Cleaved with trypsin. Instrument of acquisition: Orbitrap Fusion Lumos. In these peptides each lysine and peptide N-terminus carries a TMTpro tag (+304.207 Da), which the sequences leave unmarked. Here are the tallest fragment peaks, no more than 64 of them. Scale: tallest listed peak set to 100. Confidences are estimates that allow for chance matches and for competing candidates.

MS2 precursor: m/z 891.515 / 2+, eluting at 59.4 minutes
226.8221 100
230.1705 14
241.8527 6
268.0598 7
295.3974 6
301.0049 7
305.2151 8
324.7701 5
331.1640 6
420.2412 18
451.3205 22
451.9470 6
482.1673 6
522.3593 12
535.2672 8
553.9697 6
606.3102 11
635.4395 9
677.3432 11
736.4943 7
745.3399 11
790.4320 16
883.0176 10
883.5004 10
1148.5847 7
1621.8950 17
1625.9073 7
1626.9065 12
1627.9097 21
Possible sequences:
1. DDAAIQQTLAK: 99%
Mods: only the fixed ones | Calculated monoisotopic mass: 1781.0180 Da | Share of listed intensity explained: 35% | Bond coverage: 9 of 10 | Neutral mass: 1781.015 Da | Specificity: one end was not made by the enzyme | Residues whose order the peaks leave open: none
Explained peaks:
305.2151	intact tag
420.2412	b1
451.3205	y1
522.3593	y2
535.2672	b2
606.3102	b3
635.4395	y3
677.3432	b4
736.4943	y4
790.4320	b5
883.0176	precursor-NH3²⁺